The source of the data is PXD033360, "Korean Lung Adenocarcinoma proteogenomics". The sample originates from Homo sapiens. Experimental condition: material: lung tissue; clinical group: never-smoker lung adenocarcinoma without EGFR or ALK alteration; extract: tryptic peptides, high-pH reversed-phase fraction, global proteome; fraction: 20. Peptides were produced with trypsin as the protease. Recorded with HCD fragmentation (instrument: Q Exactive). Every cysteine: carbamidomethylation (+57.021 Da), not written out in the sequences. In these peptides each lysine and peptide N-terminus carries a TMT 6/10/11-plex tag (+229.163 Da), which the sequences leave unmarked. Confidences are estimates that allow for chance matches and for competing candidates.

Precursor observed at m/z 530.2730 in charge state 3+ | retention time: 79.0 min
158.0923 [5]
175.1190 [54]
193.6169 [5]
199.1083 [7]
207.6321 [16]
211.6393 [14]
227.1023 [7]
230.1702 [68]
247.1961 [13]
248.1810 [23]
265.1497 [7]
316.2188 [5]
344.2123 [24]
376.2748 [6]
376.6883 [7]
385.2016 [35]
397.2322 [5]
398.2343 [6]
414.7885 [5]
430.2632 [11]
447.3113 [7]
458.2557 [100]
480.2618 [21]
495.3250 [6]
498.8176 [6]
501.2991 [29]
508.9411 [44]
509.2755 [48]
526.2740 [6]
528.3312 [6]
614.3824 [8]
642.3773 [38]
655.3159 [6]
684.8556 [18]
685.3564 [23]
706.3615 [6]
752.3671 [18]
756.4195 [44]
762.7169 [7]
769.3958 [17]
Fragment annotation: y1 +R (175.1190), b1 +N (344.2123), b2 +N (458.2557), b4 +AL (642.3773), b5 +N (756.4195), y1-NH3 (158.0923), y6-CH4SO (769.3958), a1 (316.2188), a2 (430.2632), a3 (501.2991), a4 (614.3824), precursor-CH4SO+++ (508.9411), intact tag (230.1702), precursor-CH4SO+++ isotope (509.2755)
Peptide candidates:
- NNALNPEEM[Oxidation]RR - 95%
PTMs: oxidation on M9; Bond coverage: 5 of 10; Protein: Importin subunit alpha-7 (KPNA6, O60684); Location: 19-29; Protein's organism: Homo sapiens; Precursor neutral mass: 1587.797 Da; Order not shown by the fragments: A3-L4, P6-R10